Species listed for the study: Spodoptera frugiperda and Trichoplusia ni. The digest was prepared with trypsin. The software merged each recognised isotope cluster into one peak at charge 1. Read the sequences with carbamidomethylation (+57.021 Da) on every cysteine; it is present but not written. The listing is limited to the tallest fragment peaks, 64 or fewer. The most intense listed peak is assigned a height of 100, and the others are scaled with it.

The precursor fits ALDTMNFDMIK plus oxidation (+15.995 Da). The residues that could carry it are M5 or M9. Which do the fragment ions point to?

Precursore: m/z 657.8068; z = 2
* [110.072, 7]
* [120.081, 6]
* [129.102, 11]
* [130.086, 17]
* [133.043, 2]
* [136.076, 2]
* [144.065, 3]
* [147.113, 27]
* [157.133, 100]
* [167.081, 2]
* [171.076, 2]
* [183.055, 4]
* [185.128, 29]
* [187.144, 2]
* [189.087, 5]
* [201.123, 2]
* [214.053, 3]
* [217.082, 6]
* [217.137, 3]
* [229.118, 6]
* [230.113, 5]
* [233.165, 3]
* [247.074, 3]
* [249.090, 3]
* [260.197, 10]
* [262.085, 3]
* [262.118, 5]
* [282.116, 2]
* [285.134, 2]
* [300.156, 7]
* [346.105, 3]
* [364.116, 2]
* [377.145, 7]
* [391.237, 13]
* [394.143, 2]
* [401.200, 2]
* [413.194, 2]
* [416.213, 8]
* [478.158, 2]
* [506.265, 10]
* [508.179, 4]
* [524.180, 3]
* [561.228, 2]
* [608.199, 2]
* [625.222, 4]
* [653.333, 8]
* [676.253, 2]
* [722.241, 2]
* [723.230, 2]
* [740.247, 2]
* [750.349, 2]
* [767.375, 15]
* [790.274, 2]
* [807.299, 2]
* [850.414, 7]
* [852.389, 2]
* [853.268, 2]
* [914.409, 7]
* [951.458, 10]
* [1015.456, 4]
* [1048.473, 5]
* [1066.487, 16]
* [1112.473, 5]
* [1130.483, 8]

It sits on M5: ALDTM(ox)NFDMIK. With the modification on M5 there is a fit to y3 at 391.237, y4 at 506.265 and y6 at 767.375; with it on M9 there is not.

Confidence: high
Peak annotations: y1 at 147.11, y2 at 260.20, y3 at 391.24, y4 at 506.27, y5 at 653.33, y6 at 767.38, y7 at 914.41, y8 at 1015.46, y9 at 1130.48, b2 at 185.13, b3 at 300.16, b4 at 401.20, y1-H2O at 129.10, y1-NH3 at 130.09, y6-NH3 at 750.35, y7-CH4SO at 850.41, y8-CH4SO at 951.46, y9-CH4SO at 1066.49, y9-H2O at 1112.47, a2 at 157.13, int. DT-CO at 189.09, int. LD-CO at 201.12, int. DT at 217.08, int. LD at 229.12, int. DM at 247.07, int. TM(ox) at 249.09, int. M(ox)N at 262.09, int. NF at 262.12, int. DTM(ox)-H2O at 346.11, int. DTM(ox) at 364.12, int. NFD at 377.15, int. FDM at 394.14, int. DTM(ox)N at 478.16, int. M(ox)NFD at 524.18, immonium F at 120.08